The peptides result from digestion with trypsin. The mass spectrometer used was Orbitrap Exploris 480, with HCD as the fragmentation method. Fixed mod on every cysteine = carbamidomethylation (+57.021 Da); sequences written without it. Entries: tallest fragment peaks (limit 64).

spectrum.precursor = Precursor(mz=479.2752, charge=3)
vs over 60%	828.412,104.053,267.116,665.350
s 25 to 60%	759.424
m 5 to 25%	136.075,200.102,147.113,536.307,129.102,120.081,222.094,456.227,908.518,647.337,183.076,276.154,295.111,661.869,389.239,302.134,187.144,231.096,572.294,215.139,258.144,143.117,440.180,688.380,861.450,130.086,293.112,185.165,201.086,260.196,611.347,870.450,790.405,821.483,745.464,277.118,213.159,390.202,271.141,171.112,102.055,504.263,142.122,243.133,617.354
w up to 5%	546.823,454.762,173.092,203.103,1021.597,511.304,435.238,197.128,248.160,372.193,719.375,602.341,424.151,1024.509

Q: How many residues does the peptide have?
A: The peptide is 13 residues long.

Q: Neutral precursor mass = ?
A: It is 1434.804 Da, since (m/z − 1.00728) × 3 gives that value.

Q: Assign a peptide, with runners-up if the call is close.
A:
1) ITEALSAFKNITK (prob. 99%)

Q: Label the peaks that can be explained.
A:
147.113,y1
248.160,y2
821.483,y7
908.518,y8
454.762,y8++
1021.597,y9
511.304,y9++
546.823,y10++
611.347,y11++
661.869,y12++
215.139,b2
129.102,y1-H2O
130.086,y1-NH3
602.341,y11-H2O++
197.128,b2-H2O
187.144,a2
102.055,E immonium
120.081,F immonium
Another precursor seems to contribute: MYEFLEK/2 at m/z 480.23, with y2 276.154, b2 295.111, y3 389.239, b3 424.151, y4 536.307, y5 665.350, y6 828.412